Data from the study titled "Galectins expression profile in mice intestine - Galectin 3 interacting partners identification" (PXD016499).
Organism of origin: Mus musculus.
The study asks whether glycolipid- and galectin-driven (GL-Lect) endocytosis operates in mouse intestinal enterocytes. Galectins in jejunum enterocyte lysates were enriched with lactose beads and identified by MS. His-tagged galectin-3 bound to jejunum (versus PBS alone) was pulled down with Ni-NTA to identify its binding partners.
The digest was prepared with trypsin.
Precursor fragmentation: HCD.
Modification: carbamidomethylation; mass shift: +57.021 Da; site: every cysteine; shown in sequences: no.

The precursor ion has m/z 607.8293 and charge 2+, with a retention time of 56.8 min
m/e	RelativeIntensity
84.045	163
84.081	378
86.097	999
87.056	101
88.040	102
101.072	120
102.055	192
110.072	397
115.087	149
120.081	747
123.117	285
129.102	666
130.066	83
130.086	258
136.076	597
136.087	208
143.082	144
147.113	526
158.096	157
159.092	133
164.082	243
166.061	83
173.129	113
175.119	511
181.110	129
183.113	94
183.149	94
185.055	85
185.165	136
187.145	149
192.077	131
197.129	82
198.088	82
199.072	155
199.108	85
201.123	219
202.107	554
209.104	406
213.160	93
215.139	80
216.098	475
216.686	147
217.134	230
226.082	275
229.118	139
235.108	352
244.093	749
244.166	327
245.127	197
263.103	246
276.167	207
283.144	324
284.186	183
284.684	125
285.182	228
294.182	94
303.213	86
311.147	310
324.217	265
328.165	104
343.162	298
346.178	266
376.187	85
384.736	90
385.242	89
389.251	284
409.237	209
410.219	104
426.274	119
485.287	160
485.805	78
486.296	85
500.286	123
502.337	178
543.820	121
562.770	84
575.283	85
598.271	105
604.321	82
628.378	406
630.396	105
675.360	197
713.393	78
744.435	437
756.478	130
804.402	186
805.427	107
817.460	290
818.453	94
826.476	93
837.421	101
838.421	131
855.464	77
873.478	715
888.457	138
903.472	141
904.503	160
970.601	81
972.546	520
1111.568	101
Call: no reliable match
Measured neutral mass: 1213.644 Da